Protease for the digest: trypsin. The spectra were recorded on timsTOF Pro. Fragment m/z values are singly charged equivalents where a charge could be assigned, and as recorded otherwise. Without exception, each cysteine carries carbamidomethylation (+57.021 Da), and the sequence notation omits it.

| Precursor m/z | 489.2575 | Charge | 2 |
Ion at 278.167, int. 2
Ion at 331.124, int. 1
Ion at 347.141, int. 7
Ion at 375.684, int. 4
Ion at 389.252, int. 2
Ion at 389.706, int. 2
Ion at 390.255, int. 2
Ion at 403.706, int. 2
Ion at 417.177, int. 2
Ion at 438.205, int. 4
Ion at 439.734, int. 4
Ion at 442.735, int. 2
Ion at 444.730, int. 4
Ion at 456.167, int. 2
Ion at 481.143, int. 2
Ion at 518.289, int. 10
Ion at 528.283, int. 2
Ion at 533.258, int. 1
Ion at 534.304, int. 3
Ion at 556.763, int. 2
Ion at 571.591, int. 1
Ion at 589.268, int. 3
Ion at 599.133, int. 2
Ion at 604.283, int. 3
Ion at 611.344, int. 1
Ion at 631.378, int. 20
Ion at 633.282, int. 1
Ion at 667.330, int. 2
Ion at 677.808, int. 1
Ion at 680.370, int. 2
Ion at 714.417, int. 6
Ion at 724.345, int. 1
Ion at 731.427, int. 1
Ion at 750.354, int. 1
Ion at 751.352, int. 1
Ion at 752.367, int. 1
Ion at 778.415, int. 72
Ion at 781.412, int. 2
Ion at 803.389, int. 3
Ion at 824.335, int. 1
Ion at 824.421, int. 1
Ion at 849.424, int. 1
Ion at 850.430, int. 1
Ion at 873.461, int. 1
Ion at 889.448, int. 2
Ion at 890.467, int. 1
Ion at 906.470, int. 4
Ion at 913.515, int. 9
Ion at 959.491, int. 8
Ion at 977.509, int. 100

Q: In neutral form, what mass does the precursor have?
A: Multiplying (m/z − 1.00728) by 2 gives a neutral mass of 976.500 Da.

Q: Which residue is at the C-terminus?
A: Arginine, written R.

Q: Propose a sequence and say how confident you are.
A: AQM(ox)IEK(hib)R, 0.90

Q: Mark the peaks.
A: 389.252 is y2; 518.289 is y3; 631.378 is y4; 778.415 is y5; 389.706 is y5^2; 906.470 is y6; 347.141 is b3; 589.268 is b5; 803.389 is b6; 714.417 is y5-64; 889.448 is y6-17; 444.730 is y6-18^2; 977.509 is p

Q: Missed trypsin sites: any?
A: No missed sites.

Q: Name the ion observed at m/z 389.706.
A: That peak, m/z 389.706, is y5^2: the last 5 residues (MIEKR), charge 2+.

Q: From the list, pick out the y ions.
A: y2, y3, y4, y5 and y6.

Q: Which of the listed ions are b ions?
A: b3, b5 and b6.